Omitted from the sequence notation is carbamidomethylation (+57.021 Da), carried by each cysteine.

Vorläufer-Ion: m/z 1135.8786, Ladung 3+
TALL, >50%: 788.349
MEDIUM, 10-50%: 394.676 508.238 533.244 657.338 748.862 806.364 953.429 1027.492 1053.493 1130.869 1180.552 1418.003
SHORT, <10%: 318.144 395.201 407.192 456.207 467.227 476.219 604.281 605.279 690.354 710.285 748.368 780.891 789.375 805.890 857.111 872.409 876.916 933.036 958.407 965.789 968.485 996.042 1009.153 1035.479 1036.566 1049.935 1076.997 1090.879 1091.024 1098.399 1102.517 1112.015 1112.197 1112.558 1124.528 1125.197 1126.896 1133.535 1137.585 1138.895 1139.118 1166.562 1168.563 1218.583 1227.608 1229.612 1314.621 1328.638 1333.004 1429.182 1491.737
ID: ATYATSDFTLLELNNAANPAFNLFW(+15.99)AGWDR
Confidence: low
Assigned peaks: y3 +WDR at 476.219, y4 +G at 533.244, y5 +A at 604.281, y6 +W(+15.99) at 806.364, y7 +F at 953.429, y9 +NL at 1180.552, y12(2+) +PAF at 748.368, y29(3+) at 1112.197, b4 at 407.192, b5 +T at 508.238, b7 +SD at 710.285, b9 +FT at 958.407, y6-18 at 788.349, y6-18(2+) at 394.676, y19-18(2+) at 1102.517, b3-18 at 318.144, b10-18 at 1053.493, b11-18 at 1166.562, int(PAFNLF) at 690.354

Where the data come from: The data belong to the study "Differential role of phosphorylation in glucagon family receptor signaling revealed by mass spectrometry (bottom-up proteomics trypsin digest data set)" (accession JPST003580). Organism(s): Homo sapiens. Sample details: strain: FreeStyle 293-F; material: cells; treatment: vehicle (DMSO); time: 10 min. Proteins were subjected to digestion with trypsin.